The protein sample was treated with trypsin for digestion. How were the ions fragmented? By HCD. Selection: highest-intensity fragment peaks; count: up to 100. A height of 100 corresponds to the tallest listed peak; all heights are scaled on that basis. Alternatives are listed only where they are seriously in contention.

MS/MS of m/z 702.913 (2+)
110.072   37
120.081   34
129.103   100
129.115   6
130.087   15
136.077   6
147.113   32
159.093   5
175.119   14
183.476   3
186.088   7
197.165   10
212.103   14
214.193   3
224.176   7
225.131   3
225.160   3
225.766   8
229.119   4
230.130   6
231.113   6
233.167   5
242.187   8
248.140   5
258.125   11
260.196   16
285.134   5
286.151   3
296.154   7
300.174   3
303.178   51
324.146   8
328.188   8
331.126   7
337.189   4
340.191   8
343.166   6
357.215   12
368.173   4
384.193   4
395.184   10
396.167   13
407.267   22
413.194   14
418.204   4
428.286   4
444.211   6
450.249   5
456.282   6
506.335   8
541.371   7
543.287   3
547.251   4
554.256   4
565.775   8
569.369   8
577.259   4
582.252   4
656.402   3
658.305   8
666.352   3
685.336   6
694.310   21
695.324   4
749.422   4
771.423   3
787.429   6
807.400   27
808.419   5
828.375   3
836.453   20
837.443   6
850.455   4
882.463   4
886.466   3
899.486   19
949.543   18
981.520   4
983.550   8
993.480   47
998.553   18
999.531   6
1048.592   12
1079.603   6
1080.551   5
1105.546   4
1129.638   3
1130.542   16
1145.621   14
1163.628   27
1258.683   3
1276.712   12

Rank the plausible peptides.
- KLDVLSNEVFIK | high, 90%

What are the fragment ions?
| m/z | ion |
|---|---|
| 147.113 | y1 |
| 260.196 | y2 |
| 407.267 | y3 |
| 506.335 | y4 |
| 749.422 | y6 |
| 836.453 | y7 |
| 949.543 | y8 |
| 1048.592 | y9 |
| 1163.628 | y10 |
| 1276.712 | y11 |
| 242.187 | b2 |
| 357.215 | b3 |
| 456.282 | b4 |
| 569.369 | b5 |
| 656.402 | b6 |
| 899.486 | b8 |
| 450.249 | b8++ |
| 998.553 | b9 |
| 1145.621 | b10 |
| 1258.683 | b11 |
| 129.103 | y1-H2O |
| 130.087 | y1-NH3 |
| 224.176 | b2-H2O |
| 225.160 | b2-NH3 |
| 340.191 | b3-NH3 |
| 882.463 | b8-NH3 |
| 981.520 | b9-NH3 |
| 214.193 | a2 |
| 428.286 | a4 |
| 541.371 | a5 |
| 328.188 | int LDV |
| 331.126 | int SNE |
| 444.211 | int LSNE |
| 120.081 | F immonium |